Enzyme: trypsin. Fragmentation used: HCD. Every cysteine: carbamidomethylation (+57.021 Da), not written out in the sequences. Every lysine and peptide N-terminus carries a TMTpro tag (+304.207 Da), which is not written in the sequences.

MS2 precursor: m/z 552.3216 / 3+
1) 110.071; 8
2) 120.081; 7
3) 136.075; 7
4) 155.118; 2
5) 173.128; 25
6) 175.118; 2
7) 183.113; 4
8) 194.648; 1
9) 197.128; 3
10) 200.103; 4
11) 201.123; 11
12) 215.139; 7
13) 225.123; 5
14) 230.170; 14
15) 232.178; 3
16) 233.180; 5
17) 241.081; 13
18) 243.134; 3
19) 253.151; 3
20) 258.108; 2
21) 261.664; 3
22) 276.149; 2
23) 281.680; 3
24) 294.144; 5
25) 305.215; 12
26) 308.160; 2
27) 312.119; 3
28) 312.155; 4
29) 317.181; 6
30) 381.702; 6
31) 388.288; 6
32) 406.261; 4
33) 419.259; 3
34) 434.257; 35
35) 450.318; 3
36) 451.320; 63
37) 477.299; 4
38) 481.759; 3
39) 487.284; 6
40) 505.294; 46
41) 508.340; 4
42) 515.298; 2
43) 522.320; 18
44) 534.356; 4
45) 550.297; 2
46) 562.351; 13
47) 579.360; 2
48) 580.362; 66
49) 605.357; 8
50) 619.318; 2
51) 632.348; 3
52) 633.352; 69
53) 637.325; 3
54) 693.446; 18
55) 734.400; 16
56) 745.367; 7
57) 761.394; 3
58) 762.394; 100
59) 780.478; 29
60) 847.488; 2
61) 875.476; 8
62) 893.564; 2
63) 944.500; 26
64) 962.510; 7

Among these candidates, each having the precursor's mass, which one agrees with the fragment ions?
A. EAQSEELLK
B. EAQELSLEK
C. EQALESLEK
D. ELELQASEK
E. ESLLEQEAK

The answer is B, EAQELSLEK.

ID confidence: firm
Fragment ions:
| m/z | ion |
|---|---|
| 173.128 | internal LS-CO |
| 183.113 | internal LS-H2O |
| 200.103 | internal AQ |
| 201.123 | internal LS |
| 215.139 | internal EL-CO |
| 225.123 | internal EL-H2O |
| 243.134 | internal EL |
| 258.108 | internal QE |
| 281.680 | y2-H2O^2 |
| 305.215 | intact tag |
| 406.261 | a1 |
| 434.257 | b1 |
| 451.320 | y1 |
| 477.299 | a2 |
| 487.284 | b2-H2O |
| 505.294 | b2 |
| 562.351 | y2-H2O |
| 580.362 | y2 |
| 605.357 | a3 |
| 633.352 | b3 |
| 693.446 | y3 |
| 734.400 | a4 |
| 745.367 | b4-NH3 |
| 762.394 | b4 |
| 780.478 | y4 |
| 847.488 | a5 |
| 875.476 | b5 |
| 893.564 | y5 |
| 944.500 | b6-H2O |
| 962.510 | b6 |